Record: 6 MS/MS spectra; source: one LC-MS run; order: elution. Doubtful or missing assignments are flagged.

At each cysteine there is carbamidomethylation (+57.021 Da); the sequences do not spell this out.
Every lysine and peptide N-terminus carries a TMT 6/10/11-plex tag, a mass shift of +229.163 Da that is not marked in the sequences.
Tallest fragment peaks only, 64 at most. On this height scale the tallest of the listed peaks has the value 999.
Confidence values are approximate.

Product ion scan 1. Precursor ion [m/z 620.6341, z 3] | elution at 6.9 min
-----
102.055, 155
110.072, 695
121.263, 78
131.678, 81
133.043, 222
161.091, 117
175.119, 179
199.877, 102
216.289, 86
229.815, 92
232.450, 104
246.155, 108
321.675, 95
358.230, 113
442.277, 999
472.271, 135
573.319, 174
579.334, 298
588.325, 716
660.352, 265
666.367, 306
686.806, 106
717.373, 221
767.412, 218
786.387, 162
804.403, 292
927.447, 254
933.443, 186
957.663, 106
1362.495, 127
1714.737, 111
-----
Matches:
1. QNTSGSECTSHPVAR (99%)
Error: +0.5 ppm
Bonds covered: 13 of 14
Observed mass: 1858.880 Da
Assigned peaks:
-----
102.055, 155 (immonium E)
110.072, 695 (immonium H)
121.263, 78 (n/a)
131.678, 81 (n/a)
133.043, 222 (immonium C(cam))
161.091, 117 (n/a)
175.119, 179 (y1)
199.877, 102 (n/a)
216.289, 86 (n/a)
229.815, 92 (n/a)
232.450, 104 (n/a)
246.155, 108 (y2)
321.675, 95 (n/a)
358.230, 113 (b1)
442.277, 999 (y4)
472.271, 135 (b2)
573.319, 174 (b3)
579.334, 298 (y5)
588.325, 716 (n/a)
660.352, 265 (b4)
666.367, 306 (y6)
686.806, 106 (n/a)
717.373, 221 (b5)
767.412, 218 (y7)
786.387, 162 (b6-H2O)
804.403, 292 (b6)
927.447, 254 (y8)
933.443, 186 (b7)
957.663, 106 (n/a)
1362.495, 127 (n/a)
1714.737, 111 (n/a)
-----

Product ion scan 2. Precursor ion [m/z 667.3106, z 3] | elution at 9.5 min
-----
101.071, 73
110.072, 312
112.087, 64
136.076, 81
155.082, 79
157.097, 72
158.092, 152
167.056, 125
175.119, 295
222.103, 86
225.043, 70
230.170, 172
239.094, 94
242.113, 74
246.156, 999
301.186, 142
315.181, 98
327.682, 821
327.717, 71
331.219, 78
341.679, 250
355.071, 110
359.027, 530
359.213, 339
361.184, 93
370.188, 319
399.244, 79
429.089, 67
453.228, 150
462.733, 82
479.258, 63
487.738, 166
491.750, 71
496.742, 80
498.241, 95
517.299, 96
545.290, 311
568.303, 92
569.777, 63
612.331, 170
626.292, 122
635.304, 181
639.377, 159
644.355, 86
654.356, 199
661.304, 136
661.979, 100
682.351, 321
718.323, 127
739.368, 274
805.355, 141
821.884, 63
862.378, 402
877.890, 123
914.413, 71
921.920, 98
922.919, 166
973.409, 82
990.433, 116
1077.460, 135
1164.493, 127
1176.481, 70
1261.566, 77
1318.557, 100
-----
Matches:
1. EWHGPSSQGSGYHDAR (99%)
Error: -1.8 ppm
Bonds covered: 15 of 15
Observed mass: 1998.910 Da
Assigned peaks:
-----
101.071, 73 (immonium Q)
110.072, 312 (immonium H)
112.087, 64 (immonium R-NH3)
136.076, 81 (immonium Y)
155.082, 79 (GP internal)
157.097, 72 (n/a)
158.092, 152 (y1-NH3)
167.056, 125 (n/a)
175.119, 295 (y1)
222.103, 86 (n/a)
225.043, 70 (n/a)
230.170, 172 (intact tag)
239.094, 94 (n/a)
242.113, 74 (GPS internal)
246.156, 999 (y2)
301.186, 142 (n/a)
315.181, 98 (n/a)
327.682, 821 (n/a)
327.717, 71 (n/a)
331.219, 78 (a1)
341.679, 250 (b3^2)
355.071, 110 (n/a)
359.027, 530 (n/a)
359.213, 339 (b1)
361.184, 93 (y3)
370.188, 319 (b4^2)
399.244, 79 (n/a)
429.089, 67 (n/a)
453.228, 150 (b6-H2O^2)
462.733, 82 (n/a)
479.258, 63 (n/a)
487.738, 166 (n/a)
491.750, 71 (n/a)
496.742, 80 (b7-H2O^2)
498.241, 95 (y4)
517.299, 96 (a2)
545.290, 311 (b2)
568.303, 92 (n/a)
569.777, 63 (b8^2)
612.331, 170 (n/a)
626.292, 122 (n/a)
635.304, 181 (n/a)
639.377, 159 (n/a)
644.355, 86 (n/a)
654.356, 199 (a3)
661.304, 136 (y5)
661.979, 100 (n/a)
682.351, 321 (b3)
718.323, 127 (y6)
739.368, 274 (b4)
805.355, 141 (y7)
821.884, 63 (n/a)
862.378, 402 (y8)
877.890, 123 (b14^2)
914.413, 71 (n/a)
921.920, 98 (n/a)
922.919, 166 (n/a)
973.409, 82 (y9-NH3)
990.433, 116 (y9)
1077.460, 135 (y10)
1164.493, 127 (y11)
1176.481, 70 (n/a)
1261.566, 77 (y12)
1318.557, 100 (y13)
-----

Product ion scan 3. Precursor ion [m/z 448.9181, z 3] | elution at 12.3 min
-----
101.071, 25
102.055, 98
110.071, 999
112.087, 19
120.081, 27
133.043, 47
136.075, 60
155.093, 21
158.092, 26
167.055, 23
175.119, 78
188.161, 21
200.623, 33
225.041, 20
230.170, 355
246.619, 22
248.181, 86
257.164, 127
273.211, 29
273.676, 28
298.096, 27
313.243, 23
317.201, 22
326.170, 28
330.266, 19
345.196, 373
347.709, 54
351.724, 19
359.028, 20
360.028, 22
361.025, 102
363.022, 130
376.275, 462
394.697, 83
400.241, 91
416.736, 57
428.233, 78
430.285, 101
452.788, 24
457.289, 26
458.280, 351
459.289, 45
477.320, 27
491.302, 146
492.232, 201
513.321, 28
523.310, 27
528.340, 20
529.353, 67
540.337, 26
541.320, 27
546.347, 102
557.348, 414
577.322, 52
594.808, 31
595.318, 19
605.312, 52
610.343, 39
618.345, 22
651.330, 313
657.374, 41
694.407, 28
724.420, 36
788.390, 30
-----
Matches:
1. DIVHCDK (99%)
Error: +3.8 ppm
Bonds covered: 6 of 6
Observed mass: 1343.732 Da
Assigned peaks:
-----
101.071, 25 (n/a)
102.055, 98 (n/a)
110.071, 999 (immonium H)
112.087, 19 (n/a)
120.081, 27 (n/a)
133.043, 47 (immonium C(cam))
136.075, 60 (n/a)
155.093, 21 (n/a)
158.092, 26 (n/a)
167.055, 23 (n/a)
175.119, 78 (n/a)
188.161, 21 (n/a)
200.623, 33 (n/a)
225.041, 20 (n/a)
230.170, 355 (intact tag)
246.619, 22 (n/a)
248.181, 86 (n/a)
257.164, 127 (n/a)
273.211, 29 (n/a)
273.676, 28 (n/a)
298.096, 27 (HC internal)
313.243, 23 (n/a)
317.201, 22 (a1)
326.170, 28 (y3^2)
330.266, 19 (n/a)
345.196, 373 (b1)
347.709, 54 (b4^2)
351.724, 19 (n/a)
359.028, 20 (n/a)
360.028, 22 (n/a)
361.025, 102 (n/a)
363.022, 130 (n/a)
376.275, 462 (y1)
394.697, 83 (y4^2)
400.241, 91 (n/a)
416.736, 57 (n/a)
428.233, 78 (n/a)
430.285, 101 (a2)
452.788, 24 (n/a)
457.289, 26 (n/a)
458.280, 351 (b2)
459.289, 45 (n/a)
477.320, 27 (n/a)
491.302, 146 (y2)
492.232, 201 (n/a)
513.321, 28 (n/a)
523.310, 27 (n/a)
528.340, 20 (n/a)
529.353, 67 (a3)
540.337, 26 (n/a)
541.320, 27 (n/a)
546.347, 102 (n/a)
557.348, 414 (b3)
577.322, 52 (n/a)
594.808, 31 (n/a)
595.318, 19 (n/a)
605.312, 52 (n/a)
610.343, 39 (n/a)
618.345, 22 (n/a)
651.330, 313 (y3)
657.374, 41 (n/a)
694.407, 28 (b4)
724.420, 36 (n/a)
788.390, 30 (y4)
-----

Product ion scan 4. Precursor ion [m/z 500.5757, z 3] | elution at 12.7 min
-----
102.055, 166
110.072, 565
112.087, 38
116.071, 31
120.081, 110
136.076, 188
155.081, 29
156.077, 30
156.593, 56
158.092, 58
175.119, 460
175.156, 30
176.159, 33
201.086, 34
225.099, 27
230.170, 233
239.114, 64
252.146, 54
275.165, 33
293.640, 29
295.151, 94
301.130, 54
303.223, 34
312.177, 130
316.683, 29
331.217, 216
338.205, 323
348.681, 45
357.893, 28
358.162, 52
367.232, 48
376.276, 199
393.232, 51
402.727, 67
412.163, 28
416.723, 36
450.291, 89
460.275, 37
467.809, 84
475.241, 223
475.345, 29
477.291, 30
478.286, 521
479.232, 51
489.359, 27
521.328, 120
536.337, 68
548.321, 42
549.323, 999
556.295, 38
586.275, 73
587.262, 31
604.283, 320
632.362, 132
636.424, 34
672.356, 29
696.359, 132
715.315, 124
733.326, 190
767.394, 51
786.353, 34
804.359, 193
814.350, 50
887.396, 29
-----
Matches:
1. TFAM[Oxidation]AEEYHR (99%)
Error: -1.7 ppm
Bonds covered: 9 of 9
Observed mass: 1498.705 Da
Assigned peaks:
-----
102.055, 166 (immonium E)
110.072, 565 (immonium H)
112.087, 38 (immonium R-NH3)
116.071, 31 (n/a)
120.081, 110 (immonium F)
136.076, 188 (immonium Y)
155.081, 29 (n/a)
156.077, 30 (n/a)
156.593, 56 (y2^2)
158.092, 58 (y1-NH3)
175.119, 460 (y1)
175.156, 30 (n/a)
176.159, 33 (n/a)
201.086, 34 (AE internal)
225.099, 27 (n/a)
230.170, 233 (intact tag)
239.114, 64 (n/a)
252.146, 54 (n/a)
275.165, 33 (n/a)
293.640, 29 (y4-H2O^2)
295.151, 94 (y2-NH3)
301.130, 54 (YH internal)
303.223, 34 (a1)
312.177, 130 (y2)
316.683, 29 (n/a)
331.217, 216 (b1)
338.205, 323 (n/a)
348.681, 45 (n/a)
357.893, 28 (n/a)
358.162, 52 (y5-H2O^2)
367.232, 48 (n/a)
376.276, 199 (n/a)
393.232, 51 (n/a)
402.727, 67 (n/a)
412.163, 28 (n/a)
416.723, 36 (n/a)
450.291, 89 (a2)
460.275, 37 (b2-H2O)
467.809, 84 (n/a)
475.241, 223 (y3)
475.345, 29 (n/a)
477.291, 30 (n/a)
478.286, 521 (b2)
479.232, 51 (n/a)
489.359, 27 (n/a)
521.328, 120 (a3)
536.337, 68 (n/a)
548.321, 42 (n/a)
549.323, 999 (b3)
556.295, 38 (n/a)
586.275, 73 (y4-H2O)
587.262, 31 (y4-NH3)
604.283, 320 (y4)
632.362, 132 (b4-CH4SO)
636.424, 34 (n/a)
672.356, 29 (n/a)
696.359, 132 (b4)
715.315, 124 (y5-H2O)
733.326, 190 (y5)
767.394, 51 (b5)
786.353, 34 (y6-H2O)
804.359, 193 (y6)
814.350, 50 (n/a)
887.396, 29 (y7-CH4SO)
-----

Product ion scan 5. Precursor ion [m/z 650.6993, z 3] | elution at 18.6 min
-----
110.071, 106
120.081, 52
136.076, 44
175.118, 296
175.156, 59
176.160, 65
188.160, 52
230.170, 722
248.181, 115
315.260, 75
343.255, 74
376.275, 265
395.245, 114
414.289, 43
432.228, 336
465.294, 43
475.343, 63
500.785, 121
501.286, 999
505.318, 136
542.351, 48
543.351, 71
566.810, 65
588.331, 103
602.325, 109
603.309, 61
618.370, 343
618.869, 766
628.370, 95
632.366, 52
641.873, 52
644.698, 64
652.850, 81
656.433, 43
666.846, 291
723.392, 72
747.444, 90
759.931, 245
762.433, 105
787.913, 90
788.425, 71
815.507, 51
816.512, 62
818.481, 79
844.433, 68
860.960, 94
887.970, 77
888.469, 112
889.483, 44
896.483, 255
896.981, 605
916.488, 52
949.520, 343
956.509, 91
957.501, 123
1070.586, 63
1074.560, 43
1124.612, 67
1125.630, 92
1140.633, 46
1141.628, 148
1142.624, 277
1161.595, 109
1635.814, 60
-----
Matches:
1. SDKPDMAEIEK (99%)
Error: +0.6 ppm
Bonds covered: 8 of 10
Observed mass: 1949.076 Da
Assigned peaks:
-----
110.071, 106 (n/a)
120.081, 52 (n/a)
136.076, 44 (n/a)
175.118, 296 (n/a)
175.156, 59 (n/a)
176.160, 65 (n/a)
188.160, 52 (n/a)
230.170, 722 (intact tag)
248.181, 115 (n/a)
315.260, 75 (n/a)
343.255, 74 (n/a)
376.275, 265 (y1)
395.245, 114 (b3^2)
414.289, 43 (n/a)
432.228, 336 (b2)
465.294, 43 (n/a)
475.343, 63 (n/a)
500.785, 121 (n/a)
501.286, 999 (b5^2)
505.318, 136 (y2)
542.351, 48 (n/a)
543.351, 71 (n/a)
566.810, 65 (b6^2)
588.331, 103 (n/a)
602.325, 109 (b7^2)
603.309, 61 (n/a)
618.370, 343 (n/a)
618.869, 766 (n/a)
628.370, 95 (n/a)
632.366, 52 (n/a)
641.873, 52 (n/a)
644.698, 64 (parent-H2O^3)
652.850, 81 (n/a)
656.433, 43 (n/a)
666.846, 291 (b8^2)
723.392, 72 (b9^2)
747.444, 90 (y4)
759.931, 245 (y9^2)
762.433, 105 (n/a)
787.913, 90 (b10^2)
788.425, 71 (n/a)
815.507, 51 (n/a)
816.512, 62 (n/a)
818.481, 79 (y5)
844.433, 68 (n/a)
860.960, 94 (n/a)
887.970, 77 (n/a)
888.469, 112 (n/a)
889.483, 44 (n/a)
896.483, 255 (n/a)
896.981, 605 (n/a)
916.488, 52 (n/a)
949.520, 343 (y6)
956.509, 91 (n/a)
957.501, 123 (n/a)
1070.586, 63 (n/a)
1074.560, 43 (n/a)
1124.612, 67 (n/a)
1125.630, 92 (n/a)
1140.633, 46 (n/a)
1141.628, 148 (n/a)
1142.624, 277 (n/a)
1161.595, 109 (y8)
1635.814, 60 (n/a)
-----

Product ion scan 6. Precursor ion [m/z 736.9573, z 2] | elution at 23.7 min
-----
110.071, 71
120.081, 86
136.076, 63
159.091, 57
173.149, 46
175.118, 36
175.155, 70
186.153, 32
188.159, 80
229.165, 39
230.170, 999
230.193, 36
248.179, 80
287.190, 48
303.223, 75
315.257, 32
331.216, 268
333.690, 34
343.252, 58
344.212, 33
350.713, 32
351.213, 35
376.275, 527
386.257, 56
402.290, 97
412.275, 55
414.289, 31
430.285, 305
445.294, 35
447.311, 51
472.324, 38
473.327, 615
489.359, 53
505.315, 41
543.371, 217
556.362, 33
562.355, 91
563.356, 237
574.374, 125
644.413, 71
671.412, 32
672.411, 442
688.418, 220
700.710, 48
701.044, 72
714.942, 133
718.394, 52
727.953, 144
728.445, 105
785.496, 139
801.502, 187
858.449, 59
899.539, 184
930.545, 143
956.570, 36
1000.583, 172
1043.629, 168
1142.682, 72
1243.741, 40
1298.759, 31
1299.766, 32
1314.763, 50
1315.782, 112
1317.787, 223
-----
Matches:
1. TVLEINTPK (80%)
2. TVIEINTPK (20%)
The I/L forms fit the peaks equally well.
Observed mass: 1471.900 Da
Assigned peaks (best match):
-----
110.071, 71 (n/a)
120.081, 86 (n/a)
136.076, 63 (n/a)
159.091, 57 (n/a)
173.149, 46 (n/a)
175.118, 36 (n/a)
175.155, 70 (n/a)
186.153, 32 (n/a)
188.159, 80 (n/a)
229.165, 39 (n/a)
230.170, 999 (intact tag)
230.193, 36 (n/a)
248.179, 80 (n/a)
287.190, 48 (n/a)
303.223, 75 (a1)
315.257, 32 (n/a)
331.216, 268 (b1)
333.690, 34 (n/a)
343.252, 58 (n/a)
344.212, 33 (n/a)
350.713, 32 (n/a)
351.213, 35 (n/a)
376.275, 527 (y1)
386.257, 56 (n/a)
402.290, 97 (a2)
412.275, 55 (b2-H2O)
414.289, 31 (n/a)
430.285, 305 (b2)
445.294, 35 (n/a)
447.311, 51 (n/a)
472.324, 38 (n/a)
473.327, 615 (y2)
489.359, 53 (n/a)
505.315, 41 (n/a)
543.371, 217 (b3)
556.362, 33 (y3-H2O)
562.355, 91 (n/a)
563.356, 237 (n/a)
574.374, 125 (y3)
644.413, 71 (a4)
671.412, 32 (n/a)
672.411, 442 (b4)
688.418, 220 (y4)
700.710, 48 (n/a)
701.044, 72 (n/a)
714.942, 133 (n/a)
718.394, 52 (n/a)
727.953, 144 (parent-H2O^2)
728.445, 105 (parent-NH3^2)
785.496, 139 (b5)
801.502, 187 (y5)
858.449, 59 (n/a)
899.539, 184 (b6)
930.545, 143 (y6)
956.570, 36 (n/a)
1000.583, 172 (b7)
1043.629, 168 (y7)
1142.682, 72 (n/a)
1243.741, 40 (n/a)
1298.759, 31 (n/a)
1299.766, 32 (n/a)
1314.763, 50 (n/a)
1315.782, 112 (n/a)
1317.787, 223 (n/a)
-----

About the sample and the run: Organism(s): Gallus gallus. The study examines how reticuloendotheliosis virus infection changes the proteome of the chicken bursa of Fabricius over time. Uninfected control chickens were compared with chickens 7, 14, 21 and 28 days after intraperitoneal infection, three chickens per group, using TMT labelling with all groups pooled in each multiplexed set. Experimental condition: strain: specific-pathogen-free chicken; material: bursa of Fabricius; fraction: 5. Digestion enzyme: trypsin. The measurements used Q Exactive Plus as the mass spectrometer and HCD for fragmentation.